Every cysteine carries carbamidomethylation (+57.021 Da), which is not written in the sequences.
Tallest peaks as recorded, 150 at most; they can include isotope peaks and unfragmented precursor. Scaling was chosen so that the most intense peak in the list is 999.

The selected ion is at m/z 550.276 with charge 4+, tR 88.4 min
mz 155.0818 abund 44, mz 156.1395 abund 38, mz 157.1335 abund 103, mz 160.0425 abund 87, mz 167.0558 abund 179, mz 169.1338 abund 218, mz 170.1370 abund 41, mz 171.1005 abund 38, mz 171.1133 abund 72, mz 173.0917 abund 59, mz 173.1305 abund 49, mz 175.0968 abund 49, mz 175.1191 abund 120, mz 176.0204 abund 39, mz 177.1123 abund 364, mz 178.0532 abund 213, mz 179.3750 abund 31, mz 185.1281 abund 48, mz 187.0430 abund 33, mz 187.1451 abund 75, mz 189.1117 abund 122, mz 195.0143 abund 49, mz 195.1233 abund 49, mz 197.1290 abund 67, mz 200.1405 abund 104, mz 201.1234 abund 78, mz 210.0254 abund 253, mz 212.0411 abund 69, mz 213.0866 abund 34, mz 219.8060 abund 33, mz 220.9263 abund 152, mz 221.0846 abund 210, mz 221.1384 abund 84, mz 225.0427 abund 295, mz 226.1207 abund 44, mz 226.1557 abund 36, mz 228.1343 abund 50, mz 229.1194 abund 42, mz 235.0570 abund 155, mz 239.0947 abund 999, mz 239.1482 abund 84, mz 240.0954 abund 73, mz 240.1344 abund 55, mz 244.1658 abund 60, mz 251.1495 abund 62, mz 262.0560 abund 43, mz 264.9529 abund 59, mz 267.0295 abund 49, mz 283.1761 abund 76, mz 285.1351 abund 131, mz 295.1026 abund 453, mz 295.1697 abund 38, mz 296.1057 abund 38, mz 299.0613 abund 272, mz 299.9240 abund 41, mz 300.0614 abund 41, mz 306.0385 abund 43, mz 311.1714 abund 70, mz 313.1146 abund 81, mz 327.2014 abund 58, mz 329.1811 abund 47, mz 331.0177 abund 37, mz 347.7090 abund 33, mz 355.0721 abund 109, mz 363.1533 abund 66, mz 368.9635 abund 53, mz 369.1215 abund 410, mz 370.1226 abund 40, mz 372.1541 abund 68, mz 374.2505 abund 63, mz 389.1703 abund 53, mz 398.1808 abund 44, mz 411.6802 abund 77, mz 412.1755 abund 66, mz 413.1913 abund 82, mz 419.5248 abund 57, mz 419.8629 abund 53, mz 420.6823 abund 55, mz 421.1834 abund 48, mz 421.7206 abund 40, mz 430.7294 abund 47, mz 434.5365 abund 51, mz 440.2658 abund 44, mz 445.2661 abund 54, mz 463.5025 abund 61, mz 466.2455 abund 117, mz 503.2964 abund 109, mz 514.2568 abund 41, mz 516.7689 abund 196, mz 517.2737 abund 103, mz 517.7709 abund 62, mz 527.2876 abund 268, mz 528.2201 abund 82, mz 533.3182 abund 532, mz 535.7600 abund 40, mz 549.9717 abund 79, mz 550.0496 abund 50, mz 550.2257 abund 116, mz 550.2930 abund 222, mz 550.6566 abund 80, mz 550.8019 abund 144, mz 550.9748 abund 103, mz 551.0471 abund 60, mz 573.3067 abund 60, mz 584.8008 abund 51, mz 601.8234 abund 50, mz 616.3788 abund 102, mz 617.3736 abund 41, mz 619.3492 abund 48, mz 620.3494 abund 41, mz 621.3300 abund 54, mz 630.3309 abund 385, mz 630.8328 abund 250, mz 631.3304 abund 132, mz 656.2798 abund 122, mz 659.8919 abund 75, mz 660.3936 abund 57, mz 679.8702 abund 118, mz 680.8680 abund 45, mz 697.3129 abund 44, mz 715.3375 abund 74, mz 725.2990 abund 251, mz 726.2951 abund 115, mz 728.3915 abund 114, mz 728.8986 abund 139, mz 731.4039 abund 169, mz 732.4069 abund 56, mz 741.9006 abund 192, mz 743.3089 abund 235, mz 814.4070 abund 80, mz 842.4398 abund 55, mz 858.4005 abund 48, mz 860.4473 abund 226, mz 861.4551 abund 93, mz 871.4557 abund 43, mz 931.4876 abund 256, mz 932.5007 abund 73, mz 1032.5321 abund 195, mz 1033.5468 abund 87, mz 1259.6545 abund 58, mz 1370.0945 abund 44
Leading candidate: FHQDQSPVGGLTAEDIEKAR, 99%
Modifications: none; Calculated monoisotopic mass: 2197.0764 Da; Bonds covered: 17 of 19; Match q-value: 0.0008; Precursor neutral mass: 2197.075 Da; Order not shown by the fragments: F1-H2, K18-A19
Explained peaks: 175.1191 = y1+ | 228.1343 = int. GGL | 285.1351 = b2+ | 311.1714 = y8+++ | 327.2014 = int. VGGL | 329.1811 = int. EKA | 363.1533 = b6-H2O++ | 372.1541 = b6++ | 374.2505 = y3+ | 411.6802 = b7-H2O++ | 412.1755 = b7-NH3++ | 413.1913 = b3+ | 420.6823 = b7++ | 421.1834 = b7++ M+1 | 421.7206 = y7-H2O++ | 430.7294 = y7++ | 466.2455 = y8++ | 503.2964 = y4+ | 516.7689 = y9++ | 517.2737 = y9++ M+1 | 517.7709 = y9++ M+2 | 528.2201 = b4+ | 573.3067 = y10++ | 601.8234 = y11++ | 616.3788 = y5+ | 621.3300 = y12-H2O++ | 630.3309 = y12++ | 630.8328 = y12++ M+1 | 631.3304 = y12++ M+2 | 656.2798 = b5+ | 679.8702 = y13++ | 725.2990 = b6-H2O+ | 728.3915 = y14++ | 728.8986 = y14++ M+1 | 731.4039 = y6+ | 732.4069 = y6+ M+1 | 743.3089 = b6+ | 842.4398 = y7-H2O+ | 860.4473 = y7+ | 861.4551 = y7+ M+1 | 931.4876 = y8+ | 1032.5321 = y9+ | 1259.6545 = y12+

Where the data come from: The study covers Homo sapiens and Mus musculus. Enzyme: trypsin. The experiment used Q Exactive as its mass spectrometer.